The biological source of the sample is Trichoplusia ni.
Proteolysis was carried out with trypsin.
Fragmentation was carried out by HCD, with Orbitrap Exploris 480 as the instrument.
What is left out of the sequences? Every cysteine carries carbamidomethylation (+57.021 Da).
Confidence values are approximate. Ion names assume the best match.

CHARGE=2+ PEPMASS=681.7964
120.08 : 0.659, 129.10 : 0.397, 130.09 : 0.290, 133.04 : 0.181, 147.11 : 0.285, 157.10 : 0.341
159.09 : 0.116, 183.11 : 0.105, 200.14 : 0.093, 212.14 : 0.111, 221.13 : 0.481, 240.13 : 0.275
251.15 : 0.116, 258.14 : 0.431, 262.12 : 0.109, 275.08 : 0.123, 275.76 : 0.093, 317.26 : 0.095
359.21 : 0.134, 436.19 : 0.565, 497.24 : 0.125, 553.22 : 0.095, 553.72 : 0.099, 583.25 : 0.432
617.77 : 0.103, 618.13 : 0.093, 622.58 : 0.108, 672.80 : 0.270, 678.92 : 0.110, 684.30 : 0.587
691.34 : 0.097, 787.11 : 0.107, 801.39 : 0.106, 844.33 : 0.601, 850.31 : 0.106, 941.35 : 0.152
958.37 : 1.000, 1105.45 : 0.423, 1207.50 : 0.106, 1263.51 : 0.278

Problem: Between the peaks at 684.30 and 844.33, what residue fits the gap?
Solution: Measured gap 160.03 versus residue mass 160.03: a match to cysteine (C) with carbamidomethylation.

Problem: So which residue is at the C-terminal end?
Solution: That is lysine (K).

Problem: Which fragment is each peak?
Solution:
147.11	y1 +K
436.19	y3 +CE
583.25	y4 +F
684.30	y5 +T
844.33	y6 +C
958.37	y7 +N
1105.45	y8 +F
553.22	y8++
1263.51	y10 +GT
157.10	b2 +VG
258.14	b3 +T
130.09	y1-NH3
941.35	y7-NH3
240.13	b3-H2O
129.10	a2
262.12	int FN
275.08	int NC
120.08	immonium F
133.04	immonium C(cam)
553.72	y8++ isotope

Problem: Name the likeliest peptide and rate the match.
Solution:
1. VGTFNCTFCEK	99%

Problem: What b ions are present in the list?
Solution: b2 and b3.